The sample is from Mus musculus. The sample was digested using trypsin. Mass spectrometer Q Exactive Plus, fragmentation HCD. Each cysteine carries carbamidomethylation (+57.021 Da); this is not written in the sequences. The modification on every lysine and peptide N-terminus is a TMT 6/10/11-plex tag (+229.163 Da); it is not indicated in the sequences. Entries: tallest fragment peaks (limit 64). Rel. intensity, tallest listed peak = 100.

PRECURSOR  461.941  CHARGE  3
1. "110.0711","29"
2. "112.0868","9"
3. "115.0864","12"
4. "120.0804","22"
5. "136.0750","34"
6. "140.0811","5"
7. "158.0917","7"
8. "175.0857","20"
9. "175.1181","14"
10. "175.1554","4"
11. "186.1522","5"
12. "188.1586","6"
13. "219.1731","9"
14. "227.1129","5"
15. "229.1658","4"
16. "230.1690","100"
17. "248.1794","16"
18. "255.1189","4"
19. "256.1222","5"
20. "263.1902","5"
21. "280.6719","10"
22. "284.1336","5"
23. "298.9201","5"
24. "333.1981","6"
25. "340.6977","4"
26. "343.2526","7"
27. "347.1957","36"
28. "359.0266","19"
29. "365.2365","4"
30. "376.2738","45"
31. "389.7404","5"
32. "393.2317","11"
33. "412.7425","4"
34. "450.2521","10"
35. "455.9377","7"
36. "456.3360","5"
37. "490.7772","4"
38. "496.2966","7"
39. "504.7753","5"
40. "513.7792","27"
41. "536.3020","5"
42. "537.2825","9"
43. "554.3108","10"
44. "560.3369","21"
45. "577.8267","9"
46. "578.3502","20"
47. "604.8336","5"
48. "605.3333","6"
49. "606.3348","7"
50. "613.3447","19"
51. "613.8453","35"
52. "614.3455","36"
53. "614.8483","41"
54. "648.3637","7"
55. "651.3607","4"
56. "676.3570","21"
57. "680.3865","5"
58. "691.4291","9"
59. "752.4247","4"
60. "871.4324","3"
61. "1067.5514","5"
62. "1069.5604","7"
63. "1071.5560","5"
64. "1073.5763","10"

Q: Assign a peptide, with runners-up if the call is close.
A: YGSRLW(ox)K
Conf.: 90%

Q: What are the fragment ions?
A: 376.27 [y1], 578.35 [y2], 691.43 [y3], 496.30 [y6++], 393.23 [b1], 450.25 [b2], 537.28 [b3], 347.20 [b4++], 504.78 [b6++], 560.34 [y2-H2O], 676.36 [b4-NH3], 365.24 [a1], 455.94 [parent-H2O+++], 112.09 [imm R-NH3], 136.08 [imm Y], 230.17 [tag ion]

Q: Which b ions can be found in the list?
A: b1, b2, b3, b4 and b6.

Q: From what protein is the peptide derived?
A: Acetyl-CoA carboxylase 1 (Acaca, Q5SWU9), residues 1498 to 1504; it is shared, with other genes numbering 1.